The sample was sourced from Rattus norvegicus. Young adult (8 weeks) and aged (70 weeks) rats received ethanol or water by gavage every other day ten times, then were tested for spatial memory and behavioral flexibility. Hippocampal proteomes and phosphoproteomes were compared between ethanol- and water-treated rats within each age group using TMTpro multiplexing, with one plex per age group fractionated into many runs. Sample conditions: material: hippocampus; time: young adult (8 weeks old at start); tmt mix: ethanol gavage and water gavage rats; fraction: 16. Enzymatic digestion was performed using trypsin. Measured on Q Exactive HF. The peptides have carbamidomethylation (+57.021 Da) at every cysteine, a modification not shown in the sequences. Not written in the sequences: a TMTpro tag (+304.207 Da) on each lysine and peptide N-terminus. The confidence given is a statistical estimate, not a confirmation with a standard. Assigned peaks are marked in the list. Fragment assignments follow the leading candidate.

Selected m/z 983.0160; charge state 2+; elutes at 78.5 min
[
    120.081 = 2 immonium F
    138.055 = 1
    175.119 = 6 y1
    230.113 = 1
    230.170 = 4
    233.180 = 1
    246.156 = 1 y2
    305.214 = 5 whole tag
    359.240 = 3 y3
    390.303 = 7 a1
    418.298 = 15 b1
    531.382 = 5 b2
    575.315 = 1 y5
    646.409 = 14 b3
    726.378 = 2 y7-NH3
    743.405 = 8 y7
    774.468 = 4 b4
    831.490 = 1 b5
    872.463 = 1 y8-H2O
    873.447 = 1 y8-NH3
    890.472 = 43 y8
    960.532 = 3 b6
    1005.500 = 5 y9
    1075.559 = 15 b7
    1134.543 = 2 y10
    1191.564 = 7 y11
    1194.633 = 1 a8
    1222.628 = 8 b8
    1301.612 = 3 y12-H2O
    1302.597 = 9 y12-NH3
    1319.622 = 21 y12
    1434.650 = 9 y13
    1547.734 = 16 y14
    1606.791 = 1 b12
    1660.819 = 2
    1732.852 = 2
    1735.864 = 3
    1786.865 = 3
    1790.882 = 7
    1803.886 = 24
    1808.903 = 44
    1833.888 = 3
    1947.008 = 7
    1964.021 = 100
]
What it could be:
  ILDQGEDFPASELAR, secure
PTMs: only the fixed ones; Chemical formula: C80[13C]7H138N20[15N]2O29; Calculated mass: 1964.0176 Da; Matched intensity: 52%; Cleavages seen: 12 of 14; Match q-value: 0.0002; Source protein: Endoplasmic reticulum resident protein 29 (Erp29, P52555); Protein positions: 209-223; Protein's organism: Rattus norvegicus; Order not shown by the fragments: P9-A10, S11-E12